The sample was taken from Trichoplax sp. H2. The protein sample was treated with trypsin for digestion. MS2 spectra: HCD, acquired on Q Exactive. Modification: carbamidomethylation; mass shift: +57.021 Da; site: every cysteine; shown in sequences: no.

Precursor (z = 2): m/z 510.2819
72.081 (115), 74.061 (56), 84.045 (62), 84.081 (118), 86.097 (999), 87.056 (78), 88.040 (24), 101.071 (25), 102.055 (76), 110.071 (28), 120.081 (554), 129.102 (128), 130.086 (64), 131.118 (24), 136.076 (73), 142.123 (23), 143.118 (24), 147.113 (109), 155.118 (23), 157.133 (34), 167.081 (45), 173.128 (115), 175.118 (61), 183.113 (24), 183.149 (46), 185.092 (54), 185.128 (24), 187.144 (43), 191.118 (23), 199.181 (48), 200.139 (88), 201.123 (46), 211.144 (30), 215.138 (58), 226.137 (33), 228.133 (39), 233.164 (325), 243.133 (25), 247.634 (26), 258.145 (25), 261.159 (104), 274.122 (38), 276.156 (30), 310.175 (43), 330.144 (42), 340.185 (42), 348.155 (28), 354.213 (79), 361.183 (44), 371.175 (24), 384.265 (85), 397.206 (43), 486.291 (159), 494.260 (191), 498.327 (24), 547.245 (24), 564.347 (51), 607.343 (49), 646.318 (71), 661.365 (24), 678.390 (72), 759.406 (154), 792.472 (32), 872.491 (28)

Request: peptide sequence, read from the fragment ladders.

Precursor m/z 510.2819 at 2+ works out to 1018.549 Da neutral mass.

Series: y; read from: C-terminus; start: water plus a proton (19.018):
y1 147.113: +128.095 = K
y2 276.156: +129.043 = E
y4 486.291: +210.135 = possibly L/I + P (order not shown)
y5 646.318: +160.027 = C(+57.02)
y6 759.406: +113.088 = L/I
y7 872.491: +113.085 = L/I
Gap from the last y ion to MH+: 147.07 = F

These singly charged ions give only part of the sequence: FLLC<210.135>EK. Any L could be I.

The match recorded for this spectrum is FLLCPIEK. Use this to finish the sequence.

PI weighs 210.137, for the gap of 210.135.
The peptide's calculated mass is 1018.552 Da.

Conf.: 99%
What each peak is: y1 = 147.113, y2 = 276.156, y4 = 486.291, y5 = 646.318, y6 = 759.406, y7 = 872.491, b2 = 261.159, y1-H2O = 129.102, y1-NH3 = 130.086, y2-H2O = 258.145, a2 = 233.164, int. PI-CO = 183.149, int. PI = 211.144, int. IE-CO = 215.138, int. IE = 243.133, int. LC = 274.122, int. PIE = 340.185, int. LCP = 371.175, imm E-H2O = 84.045, imm K-NH3 = 84.081, imm L/I = 86.097, imm E = 102.055, imm F = 120.081
Another precursor seems to contribute: KGPAPLNLEIPSYK/3 at m/z 509.62, with y2 = 310.175, b4 = 354.213, y3 = 397.206, y4 = 494.260, b6 = 564.347, y5 = 607.343, b7 = 678.390